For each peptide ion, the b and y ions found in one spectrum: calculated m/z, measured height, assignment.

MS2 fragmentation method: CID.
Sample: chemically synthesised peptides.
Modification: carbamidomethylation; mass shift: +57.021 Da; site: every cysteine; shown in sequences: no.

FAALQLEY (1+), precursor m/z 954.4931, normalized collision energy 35
773.419 / 100 "b7", 644.377 / 46 "b6", 531.293 / 20 "b5", 552.266 / 8 "y4",
403.234 / 7 "b4", 665.350 / 7 "y5", 736.388 / 6 "y6", 290.150 / 3 "b3",
424.208 / 2 "y3", 807.425 / 1 "y7"

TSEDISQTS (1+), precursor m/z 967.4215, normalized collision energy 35
862.379 / 100 "b8", 761.331 / 73 "b7", 546.241 / 33 "b5", 633.273 / 18 "b6",
779.342 / 14 "y7", 433.157 / 9 "b4", 650.299 / 9 "y6", 422.188 / 8 "y4",
535.272 / 6 "y5", 335.156 / 1 "y3", 866.374 / 1 "y8"

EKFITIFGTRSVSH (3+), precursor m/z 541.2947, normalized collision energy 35
682.870 / 100 "y12²⁺", 552.793 / 68 "y10²⁺", 609.336 / 41 "y11²⁺", 445.728 / 36 "y8²⁺",
502.270 / 29 "y9²⁺", 733.904 / 13 "b13²⁺", 743.379 / 12 "y7", 372.193 / 9 "y7²⁺",
890.448 / 9 "y8", 686.358 / 8 "y6", 243.109 / 6 "y2", 405.213 / 6 "b3",
156.077 / 5 "y1", 440.252 / 5 "b7²⁺", 518.297 / 5 "b4", 690.388 / 5 "b12²⁺",
429.209 / 4 "y4", 519.287 / 4 "b9²⁺", 640.854 / 4 "b11²⁺", 258.145 / 2 "b2",
343.683 / 2 "y6²⁺", 585.310 / 2 "y5", 597.338 / 2 "b10²⁺", 619.345 / 2 "b5",
732.429 / 2 "b6", 746.917 / 2 "y13²⁺", 215.108 / 1 "y4²⁺", 342.177 / 1 "y3"

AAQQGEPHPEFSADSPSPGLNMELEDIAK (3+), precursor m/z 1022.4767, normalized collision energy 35
665.340 / 100 "y12²⁺", 757.382 / 76 "y14²⁺", 1329.672 / 65 "y12", 868.879 / 49 "b17²⁺",
1241.084 / 48 "y23²⁺", 1334.116 / 41 "y25²⁺", 1552.666 / 38 "b15", 1062.514 / 36 "y9",
800.898 / 33 "y15²⁺", 1010.980 / 24 "y19²⁺", 1513.757 / 24 "y14", 776.837 / 23 "b15²⁺",
1736.751 / 22 "b17", 1124.028 / 19 "y21²⁺", 948.471 / 18 "y8", 1002.458 / 18 "b20²⁺",
1465.634 / 18 "b14", 1232.619 / 16 "y11", 1416.704 / 14 "y13", 817.430 / 13 "y7",
937.446 / 12 "y18²⁺", 1125.000 / 11 "b22²⁺", 1175.598 / 11 "y10", 1600.789 / 11 "y15",
945.916 / 10 "b19²⁺", 688.388 / 9 "y6", 819.374 / 9 "b8", 1305.605 / 9 "y24²⁺",
1350.607 / 9 "b13", 733.321 / 8 "b14²⁺", 1059.480 / 8 "b21²⁺", 1189.521 / 8 "b23²⁺",
1192.538 / 8 "b11", 1424.640 / 8 "b27²⁺", 1460.159 / 8 "b28²⁺", 575.304 / 7 "y5",
825.363 / 7 "b16²⁺", 1045.470 / 7 "b10", 1398.145 / 7 "y26²⁺", 1310.585 / 6 "b25²⁺",
585.263 / 5 "b6", 708.856 / 5 "y13²⁺", 917.406 / 5 "b18²⁺", 1246.063 / 5 "b24²⁺",
1279.570 / 5 "b12", 1368.098 / 5 "b26²⁺", 446.261 / 4 "y4", 399.199 / 3 "b4",
675.807 / 3 "b13²⁺", 858.411 / 3 "y16²⁺", 893.930 / 3 "y17²⁺", 331.234 / 2 "y3",
456.220 / 2 "b5", 1075.502 / 2 "y20²⁺", 1462.174 / 2 "y27²⁺", 1715.816 / 2 "y16",
596.773 / 1 "b11²⁺", 640.289 / 1 "b12²⁺", 682.315 / 1 "b7", 1497.693 / 1 "y28²⁺"

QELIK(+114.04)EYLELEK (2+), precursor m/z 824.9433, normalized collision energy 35
1165.610 / 100 "y8", 923.472 / 95 "y7", 794.429 / 54 "y6", 639.851 / 51 "y9²⁺",
518.282 / 38 "y4", 583.309 / 36 "y8²⁺", 696.393 / 35 "y10²⁺", 389.239 / 28 "y3",
631.366 / 28 "y5", 1391.778 / 13 "y10", 1278.694 / 12 "y9", 760.914 / 11 "y11²⁺",
371.193 / 10 "b3", 276.155 / 8 "y2", 1131.604 / 8 "b8", 1502.774 / 7 "b11",
258.108 / 6 "b2", 484.277 / 6 "b4", 726.414 / 6 "b5", 1260.647 / 6 "b9",
630.827 / 4 "b9²⁺", 1018.520 / 4 "b7", 1373.731 / 4 "b10", 687.369 / 3 "b10²⁺",
751.891 / 3 "b11²⁺", 855.457 / 3 "b6"